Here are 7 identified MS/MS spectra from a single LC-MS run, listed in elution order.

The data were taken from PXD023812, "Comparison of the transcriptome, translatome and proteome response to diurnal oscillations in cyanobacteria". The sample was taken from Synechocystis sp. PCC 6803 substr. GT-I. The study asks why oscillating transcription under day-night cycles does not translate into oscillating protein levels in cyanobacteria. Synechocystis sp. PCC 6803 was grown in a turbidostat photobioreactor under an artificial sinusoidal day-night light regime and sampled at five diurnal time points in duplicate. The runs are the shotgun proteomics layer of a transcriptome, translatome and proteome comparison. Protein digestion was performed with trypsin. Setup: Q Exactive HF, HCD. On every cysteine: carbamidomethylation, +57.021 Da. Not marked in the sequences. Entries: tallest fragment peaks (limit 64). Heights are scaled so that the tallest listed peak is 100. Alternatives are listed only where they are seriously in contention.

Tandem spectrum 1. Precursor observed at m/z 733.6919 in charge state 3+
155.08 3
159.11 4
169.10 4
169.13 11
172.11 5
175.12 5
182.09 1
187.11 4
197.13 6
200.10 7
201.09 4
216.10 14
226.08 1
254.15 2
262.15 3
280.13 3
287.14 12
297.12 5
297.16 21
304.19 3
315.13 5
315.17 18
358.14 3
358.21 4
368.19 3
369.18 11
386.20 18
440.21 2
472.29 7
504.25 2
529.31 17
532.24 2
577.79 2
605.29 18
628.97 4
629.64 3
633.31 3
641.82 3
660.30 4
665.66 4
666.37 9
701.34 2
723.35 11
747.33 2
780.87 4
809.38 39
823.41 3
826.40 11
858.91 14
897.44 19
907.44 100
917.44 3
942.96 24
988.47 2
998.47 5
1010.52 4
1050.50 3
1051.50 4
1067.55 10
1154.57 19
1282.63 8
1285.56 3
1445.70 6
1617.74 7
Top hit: VSQAPVGDYQSGIACHGPLSR
Assignment confidence: secure, 99%
PTMs: only the fixed ones; Molecular formula: C93H147N29O31S; Cleavages seen: 19 of 20; Protein: Putative amidase (sll0828, Q55424); Order not fixed by the main ion series: P18-L19
Annotation:
155.08: internal GP
159.11: a_2
169.10: b_2-H2O
169.13: internal PV-CO
172.11: internal QA-CO
175.12: y_1
187.11: b_2
197.13: internal PV
200.10: internal QA
216.10: internal SQ
254.15: internal PVG
262.15: y_2
287.14: internal SQA
297.16: b_3-H2O
315.17: b_3
358.21: y_3-NH3
368.19: b_4-H2O
369.18: b_4-NH3
386.20: b_4
440.21: y_8-H2O++
472.29: y_4
529.31: y_5
532.24: internal PVGDY
577.79: y_11++
628.97: y_18+++
633.31: y_12-NH3++
641.82: y_12++
660.30: internal PVGDYQ
666.37: y_6
723.35: y_13++
780.87: y_14++
809.38: y_15++
826.40: y_7
858.91: y_16++
897.44: y_8
907.44: y_17++
917.44: b_9
942.96: y_18++
998.47: y_19-NH3++
1010.52: y_9
1050.50: y_20++
1067.55: y_10
1154.57: y_11
1282.63: y_12
1445.70: y_13
1617.74: y_15

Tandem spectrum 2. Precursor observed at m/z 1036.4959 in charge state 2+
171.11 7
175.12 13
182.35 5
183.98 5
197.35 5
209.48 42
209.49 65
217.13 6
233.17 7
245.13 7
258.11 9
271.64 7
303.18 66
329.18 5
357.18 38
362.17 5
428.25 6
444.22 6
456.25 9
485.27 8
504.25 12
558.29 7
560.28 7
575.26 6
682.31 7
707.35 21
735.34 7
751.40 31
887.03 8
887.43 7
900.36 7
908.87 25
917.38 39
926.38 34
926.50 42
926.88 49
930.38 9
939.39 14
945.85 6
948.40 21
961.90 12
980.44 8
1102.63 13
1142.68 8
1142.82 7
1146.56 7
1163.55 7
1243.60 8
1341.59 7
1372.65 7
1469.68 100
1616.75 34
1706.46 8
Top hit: VAADVFPEAEYEPESYKK
Assignment confidence: probable, 90%
PTMs: none; Molecular formula: C95H138N20O32; Cleavages seen: 5 of 17; Protein: Trigger factor (tig, Q55511); Order not fixed by the main ion series: V1-A2, A3-D4, P7-E12, P13-K18
Annotation:
171.11: b_2
258.11: internal AAD
329.18: a_4
357.18: b_4
362.17: internal DVF
428.25: a_5
456.25: b_5
735.34: y_12++
751.40: y_6
1469.68: y_12
1616.75: y_13

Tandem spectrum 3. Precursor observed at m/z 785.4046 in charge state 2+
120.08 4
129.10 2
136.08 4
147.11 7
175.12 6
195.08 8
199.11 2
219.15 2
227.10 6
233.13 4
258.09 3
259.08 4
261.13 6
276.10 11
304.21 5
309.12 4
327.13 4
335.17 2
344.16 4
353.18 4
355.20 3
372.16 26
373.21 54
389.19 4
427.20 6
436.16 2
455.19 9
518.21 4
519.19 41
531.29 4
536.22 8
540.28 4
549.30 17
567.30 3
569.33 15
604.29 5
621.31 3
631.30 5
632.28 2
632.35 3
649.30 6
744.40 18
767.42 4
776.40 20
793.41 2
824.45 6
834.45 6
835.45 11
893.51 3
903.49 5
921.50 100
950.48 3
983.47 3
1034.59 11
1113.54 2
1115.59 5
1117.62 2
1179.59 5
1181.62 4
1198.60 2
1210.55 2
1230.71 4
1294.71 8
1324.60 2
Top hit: QM[+15.9949]LM[+15.9949]IPGPTPVPEK
Assignment confidence: secure, 99%
PTMs: oxidation on M2 and oxidation on M4; Molecular formula: C69H116N16O21S2; Cleavages seen: 9 of 13; Protein: Soluble hydrogenase 42 kD subunit (sll1559, P74281); Order not fixed by the main ion series: Q1-M2, P8-T9, P10-V11, P12-E13
Annotation:
129.10: y_1-H2O
147.11: y_1
199.11: internal PT
227.10: internal PE
233.13: internal M[+15.9949]L-CO
258.09: b_2-H2O
259.08: b_2-NH3
261.13: internal M[+15.9949]L
276.10: b_2
353.18: internal PGPT
355.20: y_3-H2O
372.16: b_3-NH3
373.21: y_3
389.19: b_3
518.21: b_4-H2O
519.19: b_4-NH3
536.22: b_4
549.30: internal PGPTPV
569.33: y_5
621.31: a_5
631.30: b_5-H2O
632.28: b_5-NH3
649.30: b_5
767.42: y_7
776.40: precursor-H2O++
824.45: y_8
903.49: y_9-H2O
921.50: y_9
983.47: b_9-H2O
1034.59: y_10
1179.59: b_11-H2O
1181.62: y_11
1230.71: y_12-CH4SO
1294.71: y_12

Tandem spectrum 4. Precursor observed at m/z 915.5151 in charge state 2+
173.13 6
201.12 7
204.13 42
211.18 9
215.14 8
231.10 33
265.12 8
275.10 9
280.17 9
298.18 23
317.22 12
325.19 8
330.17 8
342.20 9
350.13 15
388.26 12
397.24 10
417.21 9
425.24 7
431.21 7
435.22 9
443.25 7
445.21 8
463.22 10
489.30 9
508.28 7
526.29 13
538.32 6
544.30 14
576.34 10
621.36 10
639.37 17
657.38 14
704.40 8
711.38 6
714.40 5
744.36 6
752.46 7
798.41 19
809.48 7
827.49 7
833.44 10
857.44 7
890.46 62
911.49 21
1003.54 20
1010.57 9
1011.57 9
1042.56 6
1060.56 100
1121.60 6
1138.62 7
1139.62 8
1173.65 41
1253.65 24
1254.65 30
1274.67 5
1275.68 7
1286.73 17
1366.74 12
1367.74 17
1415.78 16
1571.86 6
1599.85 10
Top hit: LTTVELLGLGEQSTAIGK
Assignment confidence: secure, 99%
PTMs: none; Molecular formula: C80H140N20O28; Cleavages seen: 14 of 17; Protein: Probable cytosol aminopeptidase (pepA, P73971); Order not fixed by the main ion series: L1-T2, T3-V4, G17-K18
Annotation:
173.13: internal TV-CO
201.12: internal TV
204.13: y_2
215.14: b_2
298.18: b_3-H2O
317.22: y_3
330.17: internal TVE
342.20: internal VEL
388.26: y_4
397.24: b_4-H2O
431.21: internal TTVE
443.25: internal TVEL
489.30: y_5
526.29: b_5-H2O
544.30: b_5
576.34: y_6
639.37: b_6-H2O
657.38: b_6
704.40: y_7
752.46: b_7-H2O
809.48: b_8-H2O
827.49: b_8
833.44: y_8
890.46: y_9
1003.54: y_10
1042.56: y_11-H2O
1060.56: y_11
1173.65: y_12
1286.73: y_13
1415.78: y_14

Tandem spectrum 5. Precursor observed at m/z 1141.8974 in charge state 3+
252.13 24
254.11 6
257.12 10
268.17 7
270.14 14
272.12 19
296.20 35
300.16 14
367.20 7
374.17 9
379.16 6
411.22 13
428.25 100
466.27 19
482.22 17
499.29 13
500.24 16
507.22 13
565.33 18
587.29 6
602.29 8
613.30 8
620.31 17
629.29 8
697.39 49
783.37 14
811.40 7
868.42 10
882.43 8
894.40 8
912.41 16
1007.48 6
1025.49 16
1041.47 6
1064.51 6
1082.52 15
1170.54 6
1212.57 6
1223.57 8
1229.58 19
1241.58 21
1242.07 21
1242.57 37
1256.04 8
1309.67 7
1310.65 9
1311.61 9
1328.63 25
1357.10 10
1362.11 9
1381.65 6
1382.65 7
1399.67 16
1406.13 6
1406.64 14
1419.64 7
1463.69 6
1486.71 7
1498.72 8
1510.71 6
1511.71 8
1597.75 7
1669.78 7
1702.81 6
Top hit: SYQQLYELGFVASPFEGPTPTGTNAAPTAPVVN
Assignment confidence: probable, 90%
PTMs: none; Molecular formula: C156H231N37O50; Cleavages seen: 13 of 32; Protein: Slr1160 protein (slr1160, P74233); Order not fixed by the main ion series: S1-Q3, V11-S13, P14-T19, P20-A26, P27-T28, P30-N33
Annotation:
252.13: internal APT-H2O
257.12: internal QQ
268.17: internal APV
270.14: internal APT
296.20: internal PVV
300.16: internal ELG
367.20: internal PTAP
374.17: internal PFE
379.16: b_3
411.22: y_4-NH3
428.25: y_4
466.27: internal PTAPV
499.29: y_5
507.22: b_4
565.33: internal PTAPVV
602.29: b_5-H2O
620.31: b_5
629.29: internal PFEGPT
697.39: y_7
783.37: b_6
894.40: b_7-H2O
912.41: b_7
1007.48: b_8-H2O
1025.49: b_8
1064.51: b_9-H2O
1082.52: b_9
1212.57: b_10-NH3
1229.58: b_10
1309.67: y_14
1310.65: b_11-H2O
1382.65: b_12-NH3
1486.71: b_13

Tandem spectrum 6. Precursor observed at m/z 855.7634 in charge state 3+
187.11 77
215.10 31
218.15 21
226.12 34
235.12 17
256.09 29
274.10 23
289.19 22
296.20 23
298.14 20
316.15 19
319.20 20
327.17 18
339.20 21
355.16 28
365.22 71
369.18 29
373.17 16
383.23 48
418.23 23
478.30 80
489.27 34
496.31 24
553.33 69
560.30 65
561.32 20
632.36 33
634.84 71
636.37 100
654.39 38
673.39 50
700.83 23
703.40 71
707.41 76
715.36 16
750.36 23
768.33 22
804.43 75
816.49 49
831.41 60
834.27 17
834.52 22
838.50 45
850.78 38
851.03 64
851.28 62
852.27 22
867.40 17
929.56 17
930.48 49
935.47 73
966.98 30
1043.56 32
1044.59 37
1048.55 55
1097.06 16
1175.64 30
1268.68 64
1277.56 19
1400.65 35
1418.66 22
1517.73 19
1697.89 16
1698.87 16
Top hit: DVTAFVPHTYDATVLMMLAAEAAK
Assignment confidence: secure, 99%
PTMs: none; Molecular formula: C115H181N27O35S2; Cleavages seen: 13 of 23; Protein: Periplasmic binding protein of ABC transporter for natural amino acids (natB, Q55387); Order not fixed by the main ion series: D1-V2, A4-V6, P7-T13, A23-K24
Annotation:
187.11: a_2
215.10: b_2
218.15: y_2
289.19: y_3
298.14: b_3-H2O
316.15: b_3
369.18: b_4-H2O
418.23: y_4
489.27: y_5
560.30: y_6
673.39: y_7
700.83: b_13-H2O++
750.36: b_14-H2O++
804.43: y_8
935.47: y_9
966.98: y_18++
1048.55: y_10
1400.65: b_13-H2O
1418.66: b_13
1517.73: b_14

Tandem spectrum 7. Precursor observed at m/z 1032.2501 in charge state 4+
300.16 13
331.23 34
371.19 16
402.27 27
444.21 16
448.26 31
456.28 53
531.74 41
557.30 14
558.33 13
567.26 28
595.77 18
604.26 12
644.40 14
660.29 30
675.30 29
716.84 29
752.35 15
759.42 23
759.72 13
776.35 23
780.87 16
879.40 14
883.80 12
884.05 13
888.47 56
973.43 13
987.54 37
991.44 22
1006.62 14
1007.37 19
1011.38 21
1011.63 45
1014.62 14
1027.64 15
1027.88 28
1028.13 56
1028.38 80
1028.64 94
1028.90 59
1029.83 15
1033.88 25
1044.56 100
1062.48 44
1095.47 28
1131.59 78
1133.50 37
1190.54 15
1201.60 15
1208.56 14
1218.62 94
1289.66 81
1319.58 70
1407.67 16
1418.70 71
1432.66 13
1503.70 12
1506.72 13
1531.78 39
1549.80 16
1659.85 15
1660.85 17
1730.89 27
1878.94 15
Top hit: VLDM[+15.9949]EATSQAAGELAGFGIENQFAQLEASSGVEDELAALK
Assignment confidence: secure, 99%
PTMs: oxidation on M4; Molecular formula: C177H281N45O66S; Cleavages seen: 23 of 39; Protein: Membrane-associated protein Vipp1 (vipp1, Q55707); Order not fixed by the main ion series: V1-E5, S8-Q9, A11-G12, G16-F23, E35-L36, A38-K40
Annotation:
300.16: internal GEL
331.23: y_3
371.19: internal QLE
402.27: y_4
557.30: y_11-H2O++
604.26: b_5
644.40: y_6
675.30: b_6
759.42: y_7
776.35: b_7
888.47: y_8
973.43: b_9-H2O
987.54: y_9
991.44: b_9
1044.56: y_10
1062.48: b_10
1131.59: y_11
1190.54: b_12
1201.60: y_12-NH3
1218.62: y_12
1289.66: y_13
1319.58: b_13
1418.70: y_14
1432.66: b_14
1503.70: b_15
1531.78: y_15
1659.85: y_16
1660.85: y_16 isotope
1730.89: y_17